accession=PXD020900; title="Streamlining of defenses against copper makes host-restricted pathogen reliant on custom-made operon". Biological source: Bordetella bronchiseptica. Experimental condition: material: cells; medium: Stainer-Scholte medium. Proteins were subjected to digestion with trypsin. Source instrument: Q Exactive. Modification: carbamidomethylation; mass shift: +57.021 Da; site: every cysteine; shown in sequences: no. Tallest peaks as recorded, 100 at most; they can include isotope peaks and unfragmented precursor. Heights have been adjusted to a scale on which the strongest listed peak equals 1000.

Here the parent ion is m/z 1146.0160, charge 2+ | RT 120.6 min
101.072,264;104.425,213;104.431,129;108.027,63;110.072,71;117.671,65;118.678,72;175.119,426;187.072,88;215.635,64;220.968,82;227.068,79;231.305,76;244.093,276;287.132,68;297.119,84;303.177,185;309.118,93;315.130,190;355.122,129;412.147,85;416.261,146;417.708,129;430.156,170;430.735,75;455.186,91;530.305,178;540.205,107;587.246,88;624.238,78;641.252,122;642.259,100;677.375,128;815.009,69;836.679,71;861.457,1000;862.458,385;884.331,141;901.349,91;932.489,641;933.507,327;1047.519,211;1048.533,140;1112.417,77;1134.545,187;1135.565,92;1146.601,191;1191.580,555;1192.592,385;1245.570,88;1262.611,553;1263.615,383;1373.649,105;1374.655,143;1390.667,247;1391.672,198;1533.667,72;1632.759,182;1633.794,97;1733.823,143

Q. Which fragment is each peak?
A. 175.12 is y1, 303.18 is y2, 416.26 is y3, 530.31 is y4, 677.38 is y5, 861.46 is y7, 932.49 is y8, 1047.52 is y9, 1134.55 is y10, 1191.58 is y11, 1262.61 is y12, 1390.67 is y13, 1632.76 is y15, 1733.82 is y16, 187.07 is b2, 315.13 is b3, 430.16 is b4, 1245.57 is y12-NH3, 1373.65 is y13-NH3, 297.12 is b3-H2O, 412.15 is b4-H2O, 540.21 is b5-H2O, 641.25 is b6-H2O, 884.33 is b8-NH3, 287.13 is a3, 244.09 is internal-DQ, 101.07 is immonium Q, 642.26 is b6-H2O iso1, 862.46 is y7 iso1, 1192.59 is y11 iso1, 1263.62 is y12 iso1, 1374.66 is y13-NH3 iso1, 1391.67 is y13 iso1

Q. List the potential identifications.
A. ADQDQTNQQAGSDAPSFNLQR - 0.99

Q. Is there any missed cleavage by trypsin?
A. No.

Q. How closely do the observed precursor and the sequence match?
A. The deviation from the calculated m/z of 1146.0178 is -1.6 ppm.

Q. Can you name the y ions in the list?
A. y1, y2, y3, y4, y5, y7, y8, y9, y10, y11, y12, y13, y15 and y16.

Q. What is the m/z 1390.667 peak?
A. At m/z 1390.667 the ion is y13, which denotes the last 13 residues (QAGSDAPSFNLQR), charge 1+.